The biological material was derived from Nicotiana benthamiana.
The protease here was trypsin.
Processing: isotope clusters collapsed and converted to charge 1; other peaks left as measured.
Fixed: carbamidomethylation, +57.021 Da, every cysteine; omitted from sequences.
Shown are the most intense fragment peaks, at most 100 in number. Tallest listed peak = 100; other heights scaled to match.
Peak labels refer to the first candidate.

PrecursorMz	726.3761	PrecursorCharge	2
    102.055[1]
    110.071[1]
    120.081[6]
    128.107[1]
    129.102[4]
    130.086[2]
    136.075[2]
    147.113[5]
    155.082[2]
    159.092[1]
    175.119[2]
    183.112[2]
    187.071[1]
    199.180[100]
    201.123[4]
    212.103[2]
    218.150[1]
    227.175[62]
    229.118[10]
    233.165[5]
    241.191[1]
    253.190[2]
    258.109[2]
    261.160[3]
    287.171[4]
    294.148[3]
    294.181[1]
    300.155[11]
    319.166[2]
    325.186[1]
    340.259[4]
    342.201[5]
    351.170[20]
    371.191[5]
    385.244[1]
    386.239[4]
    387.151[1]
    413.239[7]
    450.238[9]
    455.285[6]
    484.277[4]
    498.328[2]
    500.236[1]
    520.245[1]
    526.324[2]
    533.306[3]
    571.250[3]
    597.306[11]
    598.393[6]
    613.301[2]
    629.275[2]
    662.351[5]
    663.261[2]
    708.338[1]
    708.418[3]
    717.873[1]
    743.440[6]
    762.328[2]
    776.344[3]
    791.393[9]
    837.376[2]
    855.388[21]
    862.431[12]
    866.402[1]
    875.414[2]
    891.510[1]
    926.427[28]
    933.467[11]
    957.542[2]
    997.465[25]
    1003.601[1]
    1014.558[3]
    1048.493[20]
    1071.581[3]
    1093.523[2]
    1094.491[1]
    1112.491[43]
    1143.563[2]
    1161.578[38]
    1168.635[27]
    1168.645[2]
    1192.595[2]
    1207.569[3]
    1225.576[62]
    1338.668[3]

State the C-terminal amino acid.
Lysine [K].

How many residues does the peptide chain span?
13 amino acid residues.

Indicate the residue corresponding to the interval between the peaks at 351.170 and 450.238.
The gap equals 99.068 and corresponds to valine (V), which has a residue mass of 99.068.

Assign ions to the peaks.
199.180: a2 | 227.175: b2 | 1225.576: y11 | 1112.491: y10 | 1161.578: y11-64 | 926.427: y8 | 997.465: y9 | 855.388: y7 | 1048.493: y10-64 | 351.170: y3 | 862.431: y8-64 | 933.467: y9-64 | 597.306: y5 | 300.155: LDA internal | 229.118: LD internal | 791.393: y7-64 | 450.238: y4 | 413.239: ILDA internal | 120.081: Imm-F | 455.285: b4 | 147.113: y1 | 371.191: LDAA internal | 662.351: y6-64 | 342.201: ILD internal | 287.171: y3-64 | 201.123: LD-28 internal | 340.259: b3 | 386.239: y4-64 | 129.102: y1-18 | 1338.668: y12 | 533.306: y5-64 | 294.148: y2 | 1207.569: y11-18 | 498.328: a5 | 837.376: y7-18 | 526.324: b5 | 258.109: DAA internal | 130.086: y1-17 | 1094.491: y10-18 | 708.338: y6-18 | 102.055: Imm-E | 387.151: DAAE internal | 187.071: DA internal

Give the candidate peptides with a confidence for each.
LILDAAEEFVGM[+15.9949]K
Chance of being right: 0.99
Alternatives: none

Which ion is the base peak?
The signal at m/z 199.180 is annotated a2: the first 2 residues (LI), charge 1+, minus CO.

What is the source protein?
FRIGIDA-like protein (LOC104217606, A0A1U7VML4, Nicotiana sylvestris), residues 163 to 175; it is shared, with other genes numbering 2.

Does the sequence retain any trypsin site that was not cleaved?
No site was missed.

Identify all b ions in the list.
b2, b3, b4 and b5.